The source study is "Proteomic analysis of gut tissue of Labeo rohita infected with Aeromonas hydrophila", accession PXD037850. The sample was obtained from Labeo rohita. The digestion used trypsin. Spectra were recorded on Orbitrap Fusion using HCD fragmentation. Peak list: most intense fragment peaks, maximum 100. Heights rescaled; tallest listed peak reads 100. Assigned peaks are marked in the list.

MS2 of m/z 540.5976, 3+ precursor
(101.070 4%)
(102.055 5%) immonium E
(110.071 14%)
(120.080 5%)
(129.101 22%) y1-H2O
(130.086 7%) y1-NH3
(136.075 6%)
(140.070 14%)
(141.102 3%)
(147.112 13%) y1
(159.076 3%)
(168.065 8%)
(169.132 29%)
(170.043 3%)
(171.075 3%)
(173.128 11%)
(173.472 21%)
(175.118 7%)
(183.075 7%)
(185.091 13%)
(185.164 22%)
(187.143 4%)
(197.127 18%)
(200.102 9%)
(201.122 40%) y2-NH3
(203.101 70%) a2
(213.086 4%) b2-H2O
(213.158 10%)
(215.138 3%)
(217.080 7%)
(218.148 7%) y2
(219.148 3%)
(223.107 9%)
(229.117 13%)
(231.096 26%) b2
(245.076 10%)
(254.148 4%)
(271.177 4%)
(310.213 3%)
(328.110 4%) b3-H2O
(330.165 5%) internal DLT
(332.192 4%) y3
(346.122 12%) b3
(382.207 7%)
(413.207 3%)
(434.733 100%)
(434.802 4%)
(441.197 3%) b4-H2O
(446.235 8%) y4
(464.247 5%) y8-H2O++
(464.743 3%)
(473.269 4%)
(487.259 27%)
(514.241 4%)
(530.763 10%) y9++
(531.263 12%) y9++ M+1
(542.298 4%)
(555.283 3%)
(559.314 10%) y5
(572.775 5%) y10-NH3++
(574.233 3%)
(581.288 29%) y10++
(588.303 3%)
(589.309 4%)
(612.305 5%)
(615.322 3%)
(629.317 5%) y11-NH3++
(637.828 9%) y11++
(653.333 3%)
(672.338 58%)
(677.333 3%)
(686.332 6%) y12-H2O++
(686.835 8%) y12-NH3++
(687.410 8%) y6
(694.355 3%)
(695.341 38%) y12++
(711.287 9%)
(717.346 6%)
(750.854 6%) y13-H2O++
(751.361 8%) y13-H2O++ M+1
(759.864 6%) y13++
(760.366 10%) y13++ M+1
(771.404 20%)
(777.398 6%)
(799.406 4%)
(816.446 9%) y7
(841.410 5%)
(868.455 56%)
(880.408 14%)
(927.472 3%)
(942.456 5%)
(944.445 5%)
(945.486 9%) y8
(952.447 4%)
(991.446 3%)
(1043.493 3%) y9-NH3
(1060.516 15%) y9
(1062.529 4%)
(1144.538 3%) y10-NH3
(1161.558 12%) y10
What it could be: {"TEDLTDEEKLNNAK": 0.99}
Modifications: none
Chemical formula: C66H110N18O29
Intensity explained: 41%
Protein's organism: Labeo rohita
Observed mass: 1618.771 Da